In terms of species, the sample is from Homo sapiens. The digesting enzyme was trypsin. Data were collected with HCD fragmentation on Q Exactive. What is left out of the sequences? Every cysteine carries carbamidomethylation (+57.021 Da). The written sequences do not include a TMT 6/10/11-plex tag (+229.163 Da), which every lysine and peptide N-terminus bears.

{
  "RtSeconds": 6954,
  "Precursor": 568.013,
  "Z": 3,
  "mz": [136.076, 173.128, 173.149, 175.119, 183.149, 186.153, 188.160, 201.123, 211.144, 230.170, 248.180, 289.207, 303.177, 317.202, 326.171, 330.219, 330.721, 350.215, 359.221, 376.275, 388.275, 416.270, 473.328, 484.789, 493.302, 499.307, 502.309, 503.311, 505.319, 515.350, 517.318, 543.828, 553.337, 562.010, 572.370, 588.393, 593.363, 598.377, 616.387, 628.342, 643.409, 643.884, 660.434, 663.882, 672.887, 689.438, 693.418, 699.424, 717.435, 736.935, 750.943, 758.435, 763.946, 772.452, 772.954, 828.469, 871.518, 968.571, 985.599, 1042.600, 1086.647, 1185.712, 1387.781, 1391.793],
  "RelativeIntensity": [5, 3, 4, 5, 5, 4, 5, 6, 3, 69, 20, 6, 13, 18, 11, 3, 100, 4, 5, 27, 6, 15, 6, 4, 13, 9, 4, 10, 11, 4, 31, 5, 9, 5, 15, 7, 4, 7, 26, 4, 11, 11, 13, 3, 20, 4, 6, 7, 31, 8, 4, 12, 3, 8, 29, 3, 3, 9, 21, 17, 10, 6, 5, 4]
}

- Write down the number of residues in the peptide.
  It has 12 residues.

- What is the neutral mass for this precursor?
  The value is 1701.017 Da, the product of (m/z − 1.00728) and 3.

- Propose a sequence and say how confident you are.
  SVTVTPLDAGRK
Conf.: firm

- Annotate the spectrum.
  376.275 is y1 +K, 660.434 is y4 +AGR, 330.721 is y4²⁺, 985.599 is y7 +PLD, 493.302 is y7²⁺, 1086.647 is y8 +T, 543.828 is y8²⁺, 1185.712 is y9 +V, 593.363 is y9²⁺, 643.884 is y10²⁺ +T, 693.418 is y11²⁺ +V, 317.202 is b1 +S, 416.270 is b2 +V, 517.318 is b3 +T, 616.387 is b4 +V, 717.435 is b5 +T, 1042.600 is b8 +PLD, 663.882 is b11²⁺ +AGR, 515.350 is y2-NH3, 572.370 is y3-NH3, 643.409 is y4-NH3, 758.435 is y5-NH3, 871.518 is y6-NH3, 968.571 is y7-NH3, 484.789 is y7-NH3²⁺, 499.307 is b3-H2O, 598.377 is b4-H2O, 699.424 is b5-H2O, 289.207 is a1, 388.275 is a2, 588.393 is a4, 689.438 is a5, 562.010 is p-H2O³⁺, 173.128 is int VT-CO, 183.149 is int PL-CO, 201.123 is int VT, 211.144 is int PL, 326.171 is int PLD, 230.170 is tag ion